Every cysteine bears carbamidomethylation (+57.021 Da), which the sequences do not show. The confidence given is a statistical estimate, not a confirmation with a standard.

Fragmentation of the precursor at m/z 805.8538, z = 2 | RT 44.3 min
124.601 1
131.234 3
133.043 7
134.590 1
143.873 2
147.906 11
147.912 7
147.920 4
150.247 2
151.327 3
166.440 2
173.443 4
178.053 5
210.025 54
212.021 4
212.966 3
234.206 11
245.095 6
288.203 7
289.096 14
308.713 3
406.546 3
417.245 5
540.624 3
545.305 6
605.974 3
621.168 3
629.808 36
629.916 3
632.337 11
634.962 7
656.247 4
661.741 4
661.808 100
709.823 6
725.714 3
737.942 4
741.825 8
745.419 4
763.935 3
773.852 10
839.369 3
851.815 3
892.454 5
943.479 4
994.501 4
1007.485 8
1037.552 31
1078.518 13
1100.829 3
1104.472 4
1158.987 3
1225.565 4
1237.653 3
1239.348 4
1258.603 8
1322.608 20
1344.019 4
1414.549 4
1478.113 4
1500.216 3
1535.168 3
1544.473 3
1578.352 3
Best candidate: AGCPM[Oxidation]ADM[Oxidation]ISGAELR - 99%
Modified residues: oxidation on M5 and oxidation on M8 | Chemical formula: C63H107N19O24S3 | Calculated mass: 1609.6898 Da | Precursor mass error: +2.0 ppm | Explained intensity: 52% | Bond coverage: 11 of 14 | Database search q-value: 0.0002 | Organism: Dehalococcoides mccartyi | Measured neutral mass: 1609.693 Da | Order taken from the database: A1-G2, G11-A12, L14-R15
Ion assignments:
* 133.043 = C(cam) immonium
* 288.203 = y2
* 289.096 = b3
* 417.245 = y3
* 545.305 = y5
* 629.808 = y12-CH4SO^2
* 632.337 = y6
* 661.808 = y12^2
* 709.823 = y13-CH4SO^2
* 741.825 = y13^2
* 745.419 = y7
* 773.852 = prec-CH4SO^2
* 892.454 = y8
* 943.479 = y9-CH4SO
* 1007.485 = y9
* 1078.518 = y10
* 1225.565 = y11
* 1258.603 = y12-CH4SO
* 1322.608 = y12

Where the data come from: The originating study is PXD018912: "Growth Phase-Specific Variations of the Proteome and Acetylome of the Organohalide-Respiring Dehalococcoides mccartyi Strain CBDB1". This sample is of Dehalococcoides mccartyi CBDB1 origin. The sample was digested using trypsin.